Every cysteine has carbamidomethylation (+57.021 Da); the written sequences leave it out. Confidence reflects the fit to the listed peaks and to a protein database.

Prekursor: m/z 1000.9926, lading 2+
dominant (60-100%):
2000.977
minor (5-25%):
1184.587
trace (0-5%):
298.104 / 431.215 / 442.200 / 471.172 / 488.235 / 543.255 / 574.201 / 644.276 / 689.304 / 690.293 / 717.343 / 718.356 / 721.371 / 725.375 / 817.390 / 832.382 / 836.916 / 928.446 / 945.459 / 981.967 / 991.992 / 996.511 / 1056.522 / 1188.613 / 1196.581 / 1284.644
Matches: {"VTETEEKPAALDPSSEAAR": 0.90}
Molecular formula: C83H137N23O34
Monoisotopic mass: 1999.9698 Da
Mass error: +0.4 ppm
Matched intensity: 84%
Bond coverage: 7 of 18
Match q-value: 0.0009
Neutral mass: 1999.971 Da
Termini: one end was not made by the enzyme
Peaks accounted for: 2000.977 -> precursor, 1184.587 -> y12, 817.390 -> b7, 717.343 -> y7, 991.992 -> precursor-H2O²⁺, 945.459 -> y9, 488.235 -> internal-TEEK, 721.371 -> y14²⁺, 832.382 -> y8, 431.215 -> b4, 689.304 -> b6, 1056.522 -> b10, 928.446 -> y9-NH3, 1284.644 -> b12

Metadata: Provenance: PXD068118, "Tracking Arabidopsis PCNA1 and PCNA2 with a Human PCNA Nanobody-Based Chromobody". The sample analysed here came from Arabidopsis thaliana. Experimental condition: material: flower buds; genotype: pPCNA1-PCNA1-TagRFP expressing; treatment: pull-down with RFP-Trap; extract: formaldehyde cross-linked RFP-Trap immunoprecipitate. The protease here was trypsin. Instrument of acquisition: timsTOF Pro 2.